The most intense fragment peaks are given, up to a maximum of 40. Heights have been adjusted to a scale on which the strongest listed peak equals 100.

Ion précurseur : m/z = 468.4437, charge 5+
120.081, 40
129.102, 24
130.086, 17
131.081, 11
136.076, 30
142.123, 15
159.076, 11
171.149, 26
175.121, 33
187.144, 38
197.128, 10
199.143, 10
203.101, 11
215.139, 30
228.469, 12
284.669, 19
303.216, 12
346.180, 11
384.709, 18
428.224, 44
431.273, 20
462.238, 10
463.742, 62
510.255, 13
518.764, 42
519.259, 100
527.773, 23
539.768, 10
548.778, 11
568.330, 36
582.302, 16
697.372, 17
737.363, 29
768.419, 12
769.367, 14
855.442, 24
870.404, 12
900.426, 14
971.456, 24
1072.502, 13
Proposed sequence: ITTTFGEHLNAVQASAEHQKR [almost certain]
Molecular formula: C100H160N32O33; Calculated monoisotopic mass: 2337.1826 Da; Precursor mass error: -0.2 ppm; From protein: Nucleoporin NDC1 (NDC1, Q9BTX1); Location: 645-665; Observed mass: 2337.182 Da
Assignments: 120.081 = F immonium | 131.081 = internal-AS-CO | 159.076 = internal-AS | 175.121 = y1 | 187.144 = a2 | 197.128 = b2-H2O | 203.101 = internal-TT | 215.139 = b2 | 284.669 = y4²⁺ | 303.216 = y2 | 384.709 = y6²⁺ | 428.224 = y7²⁺ | 431.273 = y3 | 463.742 = y8²⁺ | 518.764 = y9-H2O²⁺ | 519.259 = y9-NH3²⁺ | 527.773 = y9²⁺ | 548.778 = b10-H2O²⁺ | 568.330 = y4 | 697.372 = y5 | 855.442 = y7

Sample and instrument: In terms of species, the sample is from Homo sapiens. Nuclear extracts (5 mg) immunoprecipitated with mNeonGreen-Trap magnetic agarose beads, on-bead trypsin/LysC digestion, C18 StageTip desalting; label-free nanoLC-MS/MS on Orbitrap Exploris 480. enzyme=trypsin. The instrument in this experiment was Orbitrap Exploris 480; ions were fragmented by HCD.